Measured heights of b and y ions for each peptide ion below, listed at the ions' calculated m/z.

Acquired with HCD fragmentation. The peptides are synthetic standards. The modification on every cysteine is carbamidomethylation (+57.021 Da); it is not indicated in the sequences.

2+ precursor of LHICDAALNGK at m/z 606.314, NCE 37
147.11 9 y1
204.13 23 y2
251.15 100 b2
318.18 23 y3
364.23 18 b3
431.26 11 y4
502.30 6 y5
524.26 2 b4
549.77 11 y10^2+
573.34 8 y6
639.29 4 b5
688.36 4 y7
710.33 7 b6
781.37 12 b7
848.39 13 y8
894.45 1 b8
961.48 11 y9

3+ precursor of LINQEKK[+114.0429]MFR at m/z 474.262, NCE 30
175.12 7 y1
227.18 8 b2
322.19 6 y2
412.23 3 y5^2+
453.23 11 y3
476.76 4 y6^2+
540.78 11 y7^2+
597.81 100 y8^2+
654.35 40 y9^2+
695.37 13 y4
823.46 10 y5
952.50 13 y6
1080.56 1 y7

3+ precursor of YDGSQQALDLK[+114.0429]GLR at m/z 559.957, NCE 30
175.12 24 y1
279.10 41 b2
288.20 7 y2
294.18 5 y4^2+
336.12 6 b3
345.22 79 y3
350.73 19 y5^2+
408.24 9 y6^2+
423.15 4 b4
464.78 7 y7^2+
500.30 7 y8^2+
551.21 10 b5
564.33 7 y9^2+
587.36 51 y4
628.36 5 y10^2+
671.88 6 y11^2+
679.27 17 b6
700.45 38 y5
750.31 17 b7
757.90 22 y13^2+
815.47 100 y6
928.56 67 y7
978.42 10 b9
999.59 57 y8
1127.65 20 y9

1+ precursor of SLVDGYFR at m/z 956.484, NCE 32
175.12 14 y1
201.12 6 b2
300.19 2 b3
322.19 3 y2
472.24 4 b5
542.27 100 y4
635.30 3 b6
756.37 2 y6

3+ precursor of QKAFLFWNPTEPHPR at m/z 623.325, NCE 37
110.07 4 imm H
159.09 60 imm W
175.12 12 y1
253.65 4 y4^2+
257.16 2 b2
272.17 31 y2
328.20 4 b3
409.23 2 y3
417.22 14 y7^2+
506.28 83 y4
617.32 11 b10^2+
635.33 19 y5
735.42 3 b6
736.37 32 y6
833.43 100 y7
947.47 17 y8
1035.54 3 b8
1133.55 3 y9

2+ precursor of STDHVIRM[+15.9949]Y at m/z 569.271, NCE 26
182.08 5 y1
189.09 12 b2
304.11 4 b3
329.12 15 y2
405.22 13 b7^2+
417.72 94 y6^2+
441.17 60 b4
475.23 79 y7^2+
478.73 47 b8^2+
485.22 51 y3
525.76 20 y8^2+
540.24 75 b5
598.30 100 y4
653.33 35 b6
697.37 70 y5
809.43 13 b7
834.43 19 y6
949.46 23 y7

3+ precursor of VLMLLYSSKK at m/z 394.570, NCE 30
147.11 18 y1
213.16 38 b2
275.21 9 y2
306.67 5 y5^2+
344.20 19 b3
362.24 13 y3
363.21 5 y6^2+
419.76 10 y7^2+
449.27 54 y4
457.28 6 b4
485.28 13 y8^2+
541.82 4 y9^2+
612.34 85 y5
725.42 100 y6
838.50 66 y7
969.54 13 y8

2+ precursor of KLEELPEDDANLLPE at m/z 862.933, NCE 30
245.11 100 y2
358.20 4 y3
500.27 1 b4
535.26 2 b9^2+
570.77 2 b10^2+
613.36 10 b5
627.80 4 b11^2+
684.34 9 b12^2+
1069.50 1 b9
1140.54 2 b10
1254.58 7 b11
1367.67 4 b12
1480.75 5 b13

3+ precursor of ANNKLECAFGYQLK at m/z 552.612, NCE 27
147.11 8 y1
186.09 15 b2
260.20 9 y2
276.16 1 y4^2+
300.13 2 b3
335.68 4 b6^2+
378.21 19 y6^2+
388.26 5 y3
413.73 2 y7^2+
415.69 12 b7^2+
428.23 3 b4
451.21 6 b8^2+
493.74 6 y8^2+
541.31 6 b5
551.32 16 y4
608.34 100 y5
670.35 15 b6
678.85 12 y11^2+
735.87 37 y12^2+
755.41 78 y6
792.90 17 y13^2+
826.45 28 y7
830.38 10 b7
901.42 22 b8
986.48 9 y8
1115.52 5 y9
1228.60 4 y10